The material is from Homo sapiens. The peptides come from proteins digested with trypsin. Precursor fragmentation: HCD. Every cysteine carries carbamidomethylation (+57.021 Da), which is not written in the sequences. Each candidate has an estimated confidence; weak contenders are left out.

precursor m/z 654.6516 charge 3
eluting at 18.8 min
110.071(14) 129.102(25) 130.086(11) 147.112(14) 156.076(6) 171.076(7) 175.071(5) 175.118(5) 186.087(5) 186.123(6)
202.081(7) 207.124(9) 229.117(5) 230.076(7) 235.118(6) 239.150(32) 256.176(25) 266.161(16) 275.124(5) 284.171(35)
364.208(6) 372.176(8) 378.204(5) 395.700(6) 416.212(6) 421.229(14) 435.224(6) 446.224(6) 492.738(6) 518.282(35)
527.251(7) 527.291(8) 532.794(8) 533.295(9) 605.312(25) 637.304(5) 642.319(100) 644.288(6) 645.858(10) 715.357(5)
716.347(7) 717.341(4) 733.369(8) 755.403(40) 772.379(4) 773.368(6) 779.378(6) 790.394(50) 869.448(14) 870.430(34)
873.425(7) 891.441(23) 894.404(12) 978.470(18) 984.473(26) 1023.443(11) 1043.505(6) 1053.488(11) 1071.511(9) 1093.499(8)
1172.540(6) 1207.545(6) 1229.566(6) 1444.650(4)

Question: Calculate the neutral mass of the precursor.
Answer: In daltons, 1960.933, from (m/z − 1.00728) × 3.

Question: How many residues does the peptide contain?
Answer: The peptide is 18 residues long.

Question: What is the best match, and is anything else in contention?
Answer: VRPSSDLNN[+0.9840]STGQSPHHK - 0.98

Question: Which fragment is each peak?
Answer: immonium H (110.071), y1-H2O (129.102), y1-NH3 (130.086), y1 (147.112), internal SS (175.071), internal GQ (186.087), internal NN[+0.9840]-CO (202.081), internal PH-CO (207.124), internal DL (229.117), internal NN[+0.9840] (230.076), internal PH (235.118), b2-NH3 (239.150), b2 (256.176), y2-H2O (266.161), internal HH (275.124), y2 (284.171), internal PHH (372.176), b7++ (378.204), y7++ (395.700), y3 (421.229), b8++ (435.224), y8++ (446.224), b9++ (492.738), y4 (518.282), b10-H2O++ (527.251), b5 (527.291), y5 (605.312), b6 (642.319), y6-H2O (715.357), y6-NH3 (716.347), y6 (733.369), b7 (755.403), y7-H2O (772.379), y7-NH3 (773.368), y7 (790.394), b8 (869.448), y8-H2O (873.425), y8 (891.441), y9 (978.470), b9 (984.473), a10 (1043.505), b10-H2O (1053.488), b10 (1071.511), y10 (1093.499), b11 (1172.540), y11 (1207.545), b12 (1229.566), b14 (1444.650)

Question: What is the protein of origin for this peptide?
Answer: MAP/microtubule affinity-regulating kinase 3 (MARK3, P27448), residues 387 to 404.

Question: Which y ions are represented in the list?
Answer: y1, y2, y3, y4, y5, y6, y7, y8, y9, y10 and y11.

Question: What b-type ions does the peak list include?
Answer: b2, b5, b6, b7, b8, b9, b10, b11, b12 and b14.